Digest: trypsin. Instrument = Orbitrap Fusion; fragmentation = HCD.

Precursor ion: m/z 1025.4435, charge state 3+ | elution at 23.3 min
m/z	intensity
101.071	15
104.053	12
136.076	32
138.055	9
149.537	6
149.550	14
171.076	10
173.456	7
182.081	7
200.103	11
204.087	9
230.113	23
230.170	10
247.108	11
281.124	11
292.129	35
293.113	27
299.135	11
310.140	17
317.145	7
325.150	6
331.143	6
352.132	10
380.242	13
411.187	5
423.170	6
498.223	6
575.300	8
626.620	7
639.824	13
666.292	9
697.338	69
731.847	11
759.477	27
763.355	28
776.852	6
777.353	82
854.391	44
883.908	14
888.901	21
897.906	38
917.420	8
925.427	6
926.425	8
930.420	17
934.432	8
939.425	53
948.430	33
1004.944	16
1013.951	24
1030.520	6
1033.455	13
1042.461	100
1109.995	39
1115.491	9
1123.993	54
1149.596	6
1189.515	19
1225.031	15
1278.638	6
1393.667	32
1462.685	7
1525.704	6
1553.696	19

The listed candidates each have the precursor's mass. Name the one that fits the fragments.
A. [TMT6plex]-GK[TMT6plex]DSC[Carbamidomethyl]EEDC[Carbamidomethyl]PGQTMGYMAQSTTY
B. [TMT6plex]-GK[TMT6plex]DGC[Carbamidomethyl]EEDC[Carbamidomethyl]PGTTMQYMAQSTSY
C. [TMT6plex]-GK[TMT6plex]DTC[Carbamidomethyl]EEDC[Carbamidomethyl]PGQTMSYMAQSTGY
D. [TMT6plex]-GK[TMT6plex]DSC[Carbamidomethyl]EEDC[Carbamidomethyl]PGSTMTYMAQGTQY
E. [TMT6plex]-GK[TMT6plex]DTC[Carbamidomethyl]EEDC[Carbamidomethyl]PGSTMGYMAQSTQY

Choice E, [TMT6plex]-GK[TMT6plex]DTC[Carbamidomethyl]EEDC[Carbamidomethyl]PGSTMGYMAQSTQY. Matched b and y ions: 3 for A, 3 for B, 13 for C, 5 for D and 22 for E.

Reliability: confident, 99%
What each peak is:
imm Q 101.07
imm M 104.05
imm Y 136.08
y1 182.08
internal-AQ 200.10
internal-TQ 230.11
cleaved tag 230.17
y2-H2O 292.13
y2-NH3 293.11
internal-QST-H2O 299.14
y2 310.14
internal-QST 317.15
internal-MAQ 331.14
internal-MGY 352.13
b3++ 380.24
y3 411.19
internal-GYMA 423.17
y4 498.22
b6++ 575.30
b7++ 639.82
b8++ 697.34
b3 759.48
b9++ 777.35
b11++ 854.39
b12-H2O++ 888.90
b12++ 897.91
b13-H2O++ 939.43
b13++ 948.43
b14-H2O++ 1004.94
b14++ 1013.95
b15-H2O++ 1033.46
b15++ 1042.46
b16++ 1123.99
b6 1149.60
b17++ 1189.52
b18++ 1225.03
b7 1278.64
b8 1393.67
a9 1525.70
b9 1553.70